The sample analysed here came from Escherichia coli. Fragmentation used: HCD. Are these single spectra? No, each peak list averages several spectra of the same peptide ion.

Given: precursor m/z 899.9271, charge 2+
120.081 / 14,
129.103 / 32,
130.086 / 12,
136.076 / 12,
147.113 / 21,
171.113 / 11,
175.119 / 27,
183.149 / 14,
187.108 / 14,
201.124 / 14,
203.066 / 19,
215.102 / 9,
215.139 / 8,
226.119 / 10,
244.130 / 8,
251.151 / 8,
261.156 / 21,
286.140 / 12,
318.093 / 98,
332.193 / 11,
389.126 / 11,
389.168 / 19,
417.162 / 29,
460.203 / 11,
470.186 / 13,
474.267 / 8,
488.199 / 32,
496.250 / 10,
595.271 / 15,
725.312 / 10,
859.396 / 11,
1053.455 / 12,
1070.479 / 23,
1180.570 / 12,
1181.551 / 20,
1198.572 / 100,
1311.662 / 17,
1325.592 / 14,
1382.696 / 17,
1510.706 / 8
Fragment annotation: 147.11 (y1), 261.16 (y2), 332.19 (y3), 474.27 (y5), 859.40 (y8), 1198.57 (y11), 1311.66 (y12), 1382.70 (y13), 203.07 (b2), 318.09 (b3), 417.16 (b4), 488.20 (b5), 1325.59 (b12), 129.10 (y1-H2O), 130.09 (y1-NH3), 244.13 (y2-NH3), 1180.57 (y11-H2O), 1181.55 (y11-NH3), 470.19 (b5-H2O), 389.17 (a4), 460.20 (a5), 171.11 (internal VA), 187.11 (internal DV-CO), 215.10 (internal DV), 286.14 (internal DVA), 725.31 (internal PLEFTD[+21.9819]), 120.08 (imm(F))
Possible sequences: {"SDDVALPLEFTDAAANK plus a sodium ion in place of a proton (+21.982 Da), site not determined": "secure"}
Species: Escherichia coli